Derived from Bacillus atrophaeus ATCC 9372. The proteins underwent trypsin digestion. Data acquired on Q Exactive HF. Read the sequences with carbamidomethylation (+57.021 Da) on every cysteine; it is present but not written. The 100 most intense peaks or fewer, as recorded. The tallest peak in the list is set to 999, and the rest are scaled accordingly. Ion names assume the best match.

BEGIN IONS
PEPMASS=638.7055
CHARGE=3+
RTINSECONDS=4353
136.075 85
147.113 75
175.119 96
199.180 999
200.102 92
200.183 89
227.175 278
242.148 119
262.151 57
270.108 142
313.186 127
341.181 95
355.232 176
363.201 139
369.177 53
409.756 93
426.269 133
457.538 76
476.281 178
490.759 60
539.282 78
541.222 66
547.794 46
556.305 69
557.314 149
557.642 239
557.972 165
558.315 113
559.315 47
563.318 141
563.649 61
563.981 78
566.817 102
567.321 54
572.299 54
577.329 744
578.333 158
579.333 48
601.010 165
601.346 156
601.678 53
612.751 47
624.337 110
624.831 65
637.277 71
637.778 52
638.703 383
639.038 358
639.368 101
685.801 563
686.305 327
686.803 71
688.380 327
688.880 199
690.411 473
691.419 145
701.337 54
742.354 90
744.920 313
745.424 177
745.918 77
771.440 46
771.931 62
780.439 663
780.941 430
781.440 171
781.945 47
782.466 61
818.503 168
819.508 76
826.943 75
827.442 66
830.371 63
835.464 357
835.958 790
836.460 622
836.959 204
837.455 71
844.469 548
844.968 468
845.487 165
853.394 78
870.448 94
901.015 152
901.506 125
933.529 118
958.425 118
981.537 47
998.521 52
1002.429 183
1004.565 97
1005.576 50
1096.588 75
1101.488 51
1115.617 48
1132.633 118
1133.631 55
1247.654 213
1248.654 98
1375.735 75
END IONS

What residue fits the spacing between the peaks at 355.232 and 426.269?
The spacing of 71.037 matches alanine (A), whose residue mass is 71.037.

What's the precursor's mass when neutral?
In daltons, 1913.095, from (m/z − 1.00728) × 3.

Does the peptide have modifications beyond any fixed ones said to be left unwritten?
No, none to report.

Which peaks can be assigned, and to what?
a2 at 199.180, y15-NH3^2+ at 835.958, y5 at 577.329, y14^2+ at 780.439, y15-NH3^2+ iso1 at 836.460, y15^2+ at 844.469, y6 at 690.411, y15^2+ iso1 at 844.968, y14^2+ iso1 at 780.941, precursor^3+ at 638.703, precursor^3+ iso1 at 639.038, y15-H2O^2+ at 835.464, y12^2+ at 688.380, y13^2+ at 744.920, b2 at 227.175, y11 at 1247.654, y15-NH3^2+ iso2 at 836.959, y12^2+ iso1 at 688.880, y4 at 476.281, y13^2+ iso1 at 745.424, b3 at 355.232, y14^2+ iso2 at 781.440, y7 at 818.503, y16^3+ at 601.010, y5 iso1 at 578.333, y16^3+ iso1 at 601.346, y16^2+ at 901.015, y6 iso1 at 691.419, y15^3+ at 563.318, y3 at 363.201, b4 at 426.269, internal IQA at 313.186, internal IQ at 242.148, y8 at 933.529, y10 at 1132.633, y11^2+ at 624.337, y10^2+ at 566.817, precursor^3+ iso2 at 639.368, y11 iso1 at 1248.654, y9 at 1004.565, y1 at 175.119, y7^2+ at 409.756, internal QA at 200.102, a2 iso1 at 200.183, y15^3+ iso2 at 563.981, y7 iso1 at 819.508, b10 at 1096.588, y12 at 1375.735, y15-NH3^2+ iso3 at 837.455, y14-NH3^2+ at 771.931, b7 at 782.466, y15^3+ iso1 at 563.649, y2 at 262.151, y10 iso1 at 1133.631, y10^2+ iso1 at 567.321, y16^3+ iso2 at 601.678, y9 iso1 at 1005.576, y5 iso2 at 579.333, y10-NH3 at 1115.617, y14^2+ iso3 at 781.945, y14-H2O^2+ at 771.440

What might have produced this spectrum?
IIQALKDQADKITLTSR (0.99)